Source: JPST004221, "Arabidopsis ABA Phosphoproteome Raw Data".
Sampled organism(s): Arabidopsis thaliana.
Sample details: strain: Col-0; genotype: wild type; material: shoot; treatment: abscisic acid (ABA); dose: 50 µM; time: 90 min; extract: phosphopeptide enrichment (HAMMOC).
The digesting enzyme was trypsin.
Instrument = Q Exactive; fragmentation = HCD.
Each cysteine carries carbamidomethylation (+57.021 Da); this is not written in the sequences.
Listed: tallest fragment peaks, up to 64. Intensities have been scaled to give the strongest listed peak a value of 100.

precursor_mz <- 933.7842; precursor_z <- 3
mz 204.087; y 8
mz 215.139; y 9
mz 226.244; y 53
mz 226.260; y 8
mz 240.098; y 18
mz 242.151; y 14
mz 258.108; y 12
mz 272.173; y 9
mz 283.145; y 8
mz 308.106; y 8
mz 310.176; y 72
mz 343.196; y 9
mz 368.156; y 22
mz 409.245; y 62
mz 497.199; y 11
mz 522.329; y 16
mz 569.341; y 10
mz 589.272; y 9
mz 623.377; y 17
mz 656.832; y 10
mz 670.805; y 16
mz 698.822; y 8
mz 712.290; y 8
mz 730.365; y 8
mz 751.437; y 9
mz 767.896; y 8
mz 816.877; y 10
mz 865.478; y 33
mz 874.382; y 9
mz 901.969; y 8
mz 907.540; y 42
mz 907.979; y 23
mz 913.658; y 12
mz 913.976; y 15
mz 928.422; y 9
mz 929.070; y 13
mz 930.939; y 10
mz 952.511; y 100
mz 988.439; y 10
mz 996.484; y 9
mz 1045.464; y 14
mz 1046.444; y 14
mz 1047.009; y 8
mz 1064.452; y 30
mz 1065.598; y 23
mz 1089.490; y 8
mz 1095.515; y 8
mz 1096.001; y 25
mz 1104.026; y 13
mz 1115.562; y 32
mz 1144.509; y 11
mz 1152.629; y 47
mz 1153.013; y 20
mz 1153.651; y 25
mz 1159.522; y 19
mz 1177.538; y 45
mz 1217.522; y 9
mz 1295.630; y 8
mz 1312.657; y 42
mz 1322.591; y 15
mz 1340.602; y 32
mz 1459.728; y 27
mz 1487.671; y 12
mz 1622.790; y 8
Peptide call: AVATESW[+31.9898]GTELYFCSLSNQTIVYK
Estimated confidence: fair, 80%
Observed mass: 2798.331 Da
Peak annotations:
mz 204.087; y 8; ion unknown
mz 215.139; y 9; ion int. TI
mz 226.244; y 53; ion unknown
mz 226.260; y 8; ion unknown
mz 240.098; y 18; ion unknown
mz 242.151; y 14; ion b3
mz 258.108; y 12; ion unknown
mz 272.173; y 9; ion unknown
mz 283.145; y 8; ion unknown
mz 308.106; y 8; ion int. FC
mz 310.176; y 72; ion y2
mz 343.196; y 9; ion b4
mz 368.156; y 22; ion unknown
mz 409.245; y 62; ion y3
mz 497.199; y 11; ion unknown
mz 522.329; y 16; ion y4
mz 569.341; y 10; ion unknown
mz 589.272; y 9; ion unknown
mz 623.377; y 17; ion y5
mz 656.832; y 10; ion y11^2
mz 670.805; y 16; ion unknown
mz 698.822; y 8; ion unknown
mz 712.290; y 8; ion unknown
mz 730.365; y 8; ion y12^2
mz 751.437; y 9; ion y6
mz 767.896; y 8; ion unknown
mz 816.877; y 10; ion unknown
mz 865.478; y 33; ion y7
mz 874.382; y 9; ion unknown
mz 901.969; y 8; ion unknown
mz 907.540; y 42; ion unknown
mz 907.979; y 23; ion unknown
mz 913.658; y 12; ion unknown
mz 913.976; y 15; ion unknown
mz 928.422; y 9; ion unknown
mz 929.070; y 13; ion unknown
mz 930.939; y 10; ion unknown
mz 952.511; y 100; ion y8
mz 988.439; y 10; ion unknown
mz 996.484; y 9; ion unknown
mz 1045.464; y 14; ion unknown
mz 1046.444; y 14; ion b10-H2O
mz 1047.009; y 8; ion unknown
mz 1064.452; y 30; ion b10
mz 1065.598; y 23; ion y9
mz 1089.490; y 8; ion unknown
mz 1095.515; y 8; ion unknown
mz 1096.001; y 25; ion unknown
mz 1104.026; y 13; ion unknown
mz 1115.562; y 32; ion unknown
mz 1144.509; y 11; ion unknown
mz 1152.629; y 47; ion y10
mz 1153.013; y 20; ion unknown
mz 1153.651; y 25; ion unknown
mz 1159.522; y 19; ion b11-H2O
mz 1177.538; y 45; ion b11
mz 1217.522; y 9; ion unknown
mz 1295.630; y 8; ion y11-NH3
mz 1312.657; y 42; ion y11
mz 1322.591; y 15; ion b12-H2O
mz 1340.602; y 32; ion b12
mz 1459.728; y 27; ion y12
mz 1487.671; y 12; ion b13
mz 1622.790; y 8; ion y13